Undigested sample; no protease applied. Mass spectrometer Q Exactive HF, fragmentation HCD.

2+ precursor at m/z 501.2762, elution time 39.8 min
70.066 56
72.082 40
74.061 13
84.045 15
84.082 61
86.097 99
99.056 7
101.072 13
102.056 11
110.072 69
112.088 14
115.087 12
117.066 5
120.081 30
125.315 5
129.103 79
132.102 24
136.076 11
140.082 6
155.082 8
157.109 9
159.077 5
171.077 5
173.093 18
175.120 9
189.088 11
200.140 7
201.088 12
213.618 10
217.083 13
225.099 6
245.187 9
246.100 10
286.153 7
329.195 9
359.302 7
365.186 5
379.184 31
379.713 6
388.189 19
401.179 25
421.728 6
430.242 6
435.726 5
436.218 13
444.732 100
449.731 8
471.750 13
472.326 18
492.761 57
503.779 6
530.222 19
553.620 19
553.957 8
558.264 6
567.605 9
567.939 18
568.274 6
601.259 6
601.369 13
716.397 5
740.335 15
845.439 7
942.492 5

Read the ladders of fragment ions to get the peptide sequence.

Precursor at m/z 501.2762 and 2+, hence neutral mass 1000.538 Da.

y series, C-terminal end first, starting from the mass of water plus a proton (19.018):
y1 132.102: +113.084 = L/I
y2 245.187: +113.085 = L/I
y4 472.326: +227.139 = a gap consistent with A + R, or L/I + N, or Q + V
y5 601.369: +129.043 = E
y6 716.397: +115.028 = D
y7 845.439: +129.042 = E
Last y ion to whole peptide (MH+): 156.11 = R

From a start of one proton (1.007), the b ions read from the N-terminal end:
b2 286.153: +285.146 = a gap consistent with E + R, or V + W
b3 401.179: +115.026 = D
b4 530.222: +129.043 = E
b5 601.259: +71.037 = A
What remains between the final b ion and the whole peptide (MH+, less water)? 382.28 = an open gap

Across the two ladders, b 601.259 to the complement of y 245.187: 156.11 = R

The matched sequence, REDEARLL, has a theoretical mass of 1000.530 Da. Telling L from I takes more than these masses.

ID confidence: 99%
Interpreted peaks:
mz,ion
84.045,immonium E-H2O
86.097,immonium L/I
102.056,immonium E
112.088,immonium R-NH3
132.102,y1
245.187,y2
286.153,b2
379.184,b6 2+
401.179,b3
435.726,b7 2+
472.326,y4
492.761,parent-NH3 2+
530.222,b4
601.259,b5
601.369,y5
716.397,y6
740.335,b6-NH3
845.439,y7